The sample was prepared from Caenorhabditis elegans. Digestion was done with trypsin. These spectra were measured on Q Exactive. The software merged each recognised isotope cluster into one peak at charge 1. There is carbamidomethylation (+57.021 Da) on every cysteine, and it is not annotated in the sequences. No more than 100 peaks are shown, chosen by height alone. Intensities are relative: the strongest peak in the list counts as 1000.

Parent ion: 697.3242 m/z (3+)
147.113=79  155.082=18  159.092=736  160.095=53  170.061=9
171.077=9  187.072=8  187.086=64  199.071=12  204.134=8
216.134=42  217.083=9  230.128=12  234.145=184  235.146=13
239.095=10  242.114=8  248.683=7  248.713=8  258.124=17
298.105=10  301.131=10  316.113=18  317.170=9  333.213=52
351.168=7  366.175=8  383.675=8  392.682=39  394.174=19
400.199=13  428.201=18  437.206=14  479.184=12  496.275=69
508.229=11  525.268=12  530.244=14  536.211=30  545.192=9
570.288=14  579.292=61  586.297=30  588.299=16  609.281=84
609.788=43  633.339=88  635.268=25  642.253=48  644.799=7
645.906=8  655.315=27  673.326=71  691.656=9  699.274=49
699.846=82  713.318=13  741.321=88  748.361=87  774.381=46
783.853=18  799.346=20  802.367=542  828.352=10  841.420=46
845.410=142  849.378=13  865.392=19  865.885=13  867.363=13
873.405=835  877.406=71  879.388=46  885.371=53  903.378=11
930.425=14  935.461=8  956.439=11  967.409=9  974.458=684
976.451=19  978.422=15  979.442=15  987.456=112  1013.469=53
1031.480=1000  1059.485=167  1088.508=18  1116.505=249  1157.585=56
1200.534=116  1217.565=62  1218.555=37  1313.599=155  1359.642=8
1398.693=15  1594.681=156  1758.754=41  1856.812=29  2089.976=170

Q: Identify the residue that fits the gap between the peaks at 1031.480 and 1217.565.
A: A difference of 186.085 is observed; it matches tryptophan (W), residue mass 186.079.

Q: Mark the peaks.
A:
y1	147.113
y2	234.145
y3	333.213
y4	496.275
y5	633.339
y5^2+	317.170
y6	748.361
y7	877.406
y8	974.458
y9	1031.480
y10	1217.565
y10^2+	609.281
y11^2+	644.799
b6	586.297
b7	673.326
b8	802.367
b9	873.405
b9^2+	437.206
b10	1059.485
b10^2+	530.244
b11	1116.505
b15	1594.681
b16^2+	879.388
b17	1856.812
y2-18	216.134
y6-17^2+	366.175
y8-18	956.439
y9-18	1013.469
y10-17	1200.534
b7-18	655.315
b8-18^2+	392.682
b9-18^2+	428.201
a9	845.410
a11	1088.508
precursor-17^3+	691.656
GP internal	155.082
GE internal	187.072
SE-18 internal	199.071
SE internal	217.083
AW-28 internal	230.128
AW internal	258.124
HY internal	301.131
HYV internal	400.199
PEDH internal	479.184
PEDHY internal	642.253
PEDHYV internal	741.321
Imm-W	159.092
Imm-W isotope	160.095
y2 isotope	235.146
y10^2+ isotope	609.788

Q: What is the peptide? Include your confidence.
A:
1) AARGETSEAWGPEDHYVSK (very strong)

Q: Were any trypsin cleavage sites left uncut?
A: The sequence shows 1: after R3.

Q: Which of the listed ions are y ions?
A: y1, y2, y3, y4, y5, y6, y7, y8, y9, y10 and y11.

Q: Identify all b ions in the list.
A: b6, b7, b8, b9, b10, b11, b15, b16 and b17.

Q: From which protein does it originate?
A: RRM domain-containing protein (rbmx-2, Q18318), residues 279 to 297.